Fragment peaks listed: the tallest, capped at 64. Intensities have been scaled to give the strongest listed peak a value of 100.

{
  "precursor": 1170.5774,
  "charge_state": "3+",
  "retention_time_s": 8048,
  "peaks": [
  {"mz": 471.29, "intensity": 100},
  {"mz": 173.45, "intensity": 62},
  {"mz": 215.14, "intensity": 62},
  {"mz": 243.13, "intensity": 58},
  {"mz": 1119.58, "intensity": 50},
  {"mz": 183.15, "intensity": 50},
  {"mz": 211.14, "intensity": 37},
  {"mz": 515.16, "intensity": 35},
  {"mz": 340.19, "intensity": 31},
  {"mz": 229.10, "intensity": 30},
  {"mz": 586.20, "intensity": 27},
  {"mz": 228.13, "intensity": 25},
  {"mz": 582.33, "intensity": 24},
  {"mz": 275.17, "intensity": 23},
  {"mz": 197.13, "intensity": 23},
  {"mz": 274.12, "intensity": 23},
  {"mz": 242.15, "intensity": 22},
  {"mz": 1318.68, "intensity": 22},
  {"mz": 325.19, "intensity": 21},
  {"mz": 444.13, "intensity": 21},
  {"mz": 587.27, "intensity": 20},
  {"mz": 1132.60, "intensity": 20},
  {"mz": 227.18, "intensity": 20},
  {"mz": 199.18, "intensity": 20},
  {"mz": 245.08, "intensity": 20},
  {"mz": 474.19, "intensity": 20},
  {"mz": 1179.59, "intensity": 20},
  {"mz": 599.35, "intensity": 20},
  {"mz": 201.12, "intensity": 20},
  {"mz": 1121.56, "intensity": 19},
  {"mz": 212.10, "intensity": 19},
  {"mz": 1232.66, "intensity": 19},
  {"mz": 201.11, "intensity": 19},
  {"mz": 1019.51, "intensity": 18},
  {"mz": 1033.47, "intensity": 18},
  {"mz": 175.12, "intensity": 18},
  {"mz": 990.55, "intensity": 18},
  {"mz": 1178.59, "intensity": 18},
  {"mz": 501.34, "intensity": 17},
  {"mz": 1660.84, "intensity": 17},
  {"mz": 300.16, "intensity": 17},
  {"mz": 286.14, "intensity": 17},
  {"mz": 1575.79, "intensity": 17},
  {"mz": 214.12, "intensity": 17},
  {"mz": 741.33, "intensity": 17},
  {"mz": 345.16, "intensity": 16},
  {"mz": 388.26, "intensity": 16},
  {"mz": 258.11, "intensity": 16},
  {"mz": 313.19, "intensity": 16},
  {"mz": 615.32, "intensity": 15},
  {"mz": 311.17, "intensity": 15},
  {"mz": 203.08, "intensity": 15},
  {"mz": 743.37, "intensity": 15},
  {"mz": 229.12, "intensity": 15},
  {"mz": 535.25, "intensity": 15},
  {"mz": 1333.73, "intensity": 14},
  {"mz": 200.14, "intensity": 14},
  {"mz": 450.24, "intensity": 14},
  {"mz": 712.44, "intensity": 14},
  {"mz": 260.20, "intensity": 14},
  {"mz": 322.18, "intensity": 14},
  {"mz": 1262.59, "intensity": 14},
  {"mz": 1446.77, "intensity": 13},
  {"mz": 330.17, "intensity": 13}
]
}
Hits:
#1 MAAAYGFDIGRPAETAQEAIQWTYFGYLGAIK (0.90)
Modified residues: none
Mass error: -0.6 ppm
Protein match: Formate acetyltransferase (pflB, D5RDZ7)
Observed mass: 3508.710 Da
Annotation: y_2 = 260.20 | y_4 = 388.26 | y_5 = 501.34 | y_10 = 1132.60 | y_11 = 1318.68 | b_2 = 203.08 | b_3 = 274.12 | b_4 = 345.16 | y_20-H2O++ = 1121.56

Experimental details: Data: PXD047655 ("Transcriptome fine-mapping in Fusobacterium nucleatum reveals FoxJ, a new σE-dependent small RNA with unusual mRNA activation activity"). The sample was prepared from Fusobacterium nucleatum subsp. nucleatum ATCC 23726. Recorded for this sample: strain: ATCC 23726; material: cells; genome: NZ_CP028109.1. The proteins had been digested by trypsin. Fragmentation: HCD; instrument: Orbitrap Fusion.